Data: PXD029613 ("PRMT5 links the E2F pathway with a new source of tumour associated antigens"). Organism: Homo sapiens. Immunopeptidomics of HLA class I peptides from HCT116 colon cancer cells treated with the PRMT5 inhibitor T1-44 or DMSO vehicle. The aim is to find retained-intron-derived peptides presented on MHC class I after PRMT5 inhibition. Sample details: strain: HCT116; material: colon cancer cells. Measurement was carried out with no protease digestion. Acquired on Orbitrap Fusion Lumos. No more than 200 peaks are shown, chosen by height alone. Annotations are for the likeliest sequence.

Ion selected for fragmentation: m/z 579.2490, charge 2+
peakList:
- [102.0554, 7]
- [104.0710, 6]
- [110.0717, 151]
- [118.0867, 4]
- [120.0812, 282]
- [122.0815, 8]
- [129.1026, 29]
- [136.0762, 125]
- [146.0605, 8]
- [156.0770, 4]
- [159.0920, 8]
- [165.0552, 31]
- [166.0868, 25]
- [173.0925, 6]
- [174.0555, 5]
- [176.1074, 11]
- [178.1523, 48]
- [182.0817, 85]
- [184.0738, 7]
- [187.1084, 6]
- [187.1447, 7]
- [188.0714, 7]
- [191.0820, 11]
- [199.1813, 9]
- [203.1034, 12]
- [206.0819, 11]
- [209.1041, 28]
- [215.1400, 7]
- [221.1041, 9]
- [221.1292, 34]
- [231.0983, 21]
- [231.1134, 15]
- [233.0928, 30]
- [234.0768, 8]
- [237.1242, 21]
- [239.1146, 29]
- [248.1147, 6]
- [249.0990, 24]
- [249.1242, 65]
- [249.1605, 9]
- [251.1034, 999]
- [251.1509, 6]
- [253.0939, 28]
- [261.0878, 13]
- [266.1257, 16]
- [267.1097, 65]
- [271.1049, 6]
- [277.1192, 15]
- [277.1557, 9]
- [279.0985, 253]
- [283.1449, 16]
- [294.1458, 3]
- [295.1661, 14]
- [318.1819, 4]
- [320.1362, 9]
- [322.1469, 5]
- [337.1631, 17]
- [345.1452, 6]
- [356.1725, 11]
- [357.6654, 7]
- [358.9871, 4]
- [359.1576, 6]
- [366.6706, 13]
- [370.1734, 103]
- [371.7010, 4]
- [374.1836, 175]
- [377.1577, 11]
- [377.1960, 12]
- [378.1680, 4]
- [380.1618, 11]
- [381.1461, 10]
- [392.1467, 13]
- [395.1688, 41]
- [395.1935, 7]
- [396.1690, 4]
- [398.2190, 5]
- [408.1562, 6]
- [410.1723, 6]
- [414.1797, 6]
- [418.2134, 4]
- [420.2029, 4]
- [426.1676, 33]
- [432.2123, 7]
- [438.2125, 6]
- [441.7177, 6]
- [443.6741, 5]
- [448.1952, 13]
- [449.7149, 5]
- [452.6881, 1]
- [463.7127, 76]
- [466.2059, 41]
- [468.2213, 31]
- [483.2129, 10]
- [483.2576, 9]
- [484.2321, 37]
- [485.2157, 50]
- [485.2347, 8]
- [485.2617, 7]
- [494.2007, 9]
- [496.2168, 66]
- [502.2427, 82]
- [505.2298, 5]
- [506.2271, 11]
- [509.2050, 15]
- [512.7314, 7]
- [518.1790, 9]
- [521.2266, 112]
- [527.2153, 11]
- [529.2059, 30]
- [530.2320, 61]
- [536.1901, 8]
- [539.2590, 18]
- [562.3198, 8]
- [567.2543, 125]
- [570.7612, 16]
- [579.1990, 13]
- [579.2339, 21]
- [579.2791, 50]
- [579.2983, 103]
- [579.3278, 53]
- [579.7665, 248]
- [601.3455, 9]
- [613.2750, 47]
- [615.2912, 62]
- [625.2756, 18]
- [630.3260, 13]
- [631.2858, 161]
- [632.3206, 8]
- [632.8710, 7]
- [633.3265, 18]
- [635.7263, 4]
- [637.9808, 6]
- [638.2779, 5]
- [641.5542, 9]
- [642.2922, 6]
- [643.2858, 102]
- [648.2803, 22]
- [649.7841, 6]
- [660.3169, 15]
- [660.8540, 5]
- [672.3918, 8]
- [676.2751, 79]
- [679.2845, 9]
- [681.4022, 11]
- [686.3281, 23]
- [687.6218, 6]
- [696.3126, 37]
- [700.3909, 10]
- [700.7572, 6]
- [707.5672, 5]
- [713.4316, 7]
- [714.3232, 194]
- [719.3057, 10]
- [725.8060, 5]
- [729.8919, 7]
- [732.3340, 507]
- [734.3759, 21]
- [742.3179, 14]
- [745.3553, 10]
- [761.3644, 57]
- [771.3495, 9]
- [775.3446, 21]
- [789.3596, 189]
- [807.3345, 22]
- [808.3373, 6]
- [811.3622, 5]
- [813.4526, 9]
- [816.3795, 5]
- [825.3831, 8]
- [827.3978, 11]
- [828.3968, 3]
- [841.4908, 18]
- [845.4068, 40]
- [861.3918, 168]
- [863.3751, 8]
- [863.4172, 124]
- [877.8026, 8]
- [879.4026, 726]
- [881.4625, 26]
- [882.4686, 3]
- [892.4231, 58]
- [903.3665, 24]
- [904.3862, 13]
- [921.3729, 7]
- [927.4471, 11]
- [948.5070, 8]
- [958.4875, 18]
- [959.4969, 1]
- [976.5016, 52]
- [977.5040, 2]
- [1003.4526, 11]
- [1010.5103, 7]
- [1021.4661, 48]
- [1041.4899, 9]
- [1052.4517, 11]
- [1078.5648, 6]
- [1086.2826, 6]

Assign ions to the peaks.
166.0868: y1 +F, 237.1242: y2 +A, 374.1836: y3 +H, 502.2427: y4 +Q, 631.2858: y5 +E, 732.3340: y6 +T, 366.6706: y6++, 879.4026: y7 +F, 279.0985: b2 +DY, 426.1676: b3 +F, 527.2153: b4 +T, 921.3729: b7 +EQH, 356.1725: y3-H2O, 484.2321: y4-H2O, 485.2157: y4-NH3, 613.2750: y5-H2O, 714.3232: y6-H2O, 357.6654: y6-H2O++, 861.3918: y7-H2O, 512.7314: y8-H2O++, 261.0878: b2-H2O, 408.1562: b3-H2O, 509.2050: b4-H2O, 903.3665: b7-H2O, 251.1034: a2, 203.1034: int(TE-CO), 209.1041: int(HA), 221.1292: int(FT-CO), 231.0983: int(TE), 231.1134: int(FT-H2O), 249.1242: int(FT), 266.1257: int(QH), 337.1631: int(QHA), 359.1576: int(TEQ), 377.1577: int(EQH-H2O), 378.1680: int(FTE), 395.1688: int(EQH), 466.2059: int(EQHA), 496.2168: int(TEQH), 506.2271: int(FTEQ), 102.0554: E immonium, 110.0717: H immonium, 120.0812: F immonium, 136.0762: Y immonium, 396.1690: int(EQH) 13C, 485.2347: y4-H2O 13C

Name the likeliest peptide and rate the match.
DYFTEQHAF [high]
Another precursor seems to contribute: HEFDFIHDV (2+, m/z 579.76): 118.0867: y1, 267.1097: b2, 370.1734: y3, 414.1797: b3, 483.2576: y4, 529.2059: b4, 630.3260: y5, 676.2751: b5, 745.3553: y6, 789.3596: b6, 892.4231: y7, 1021.4661: y8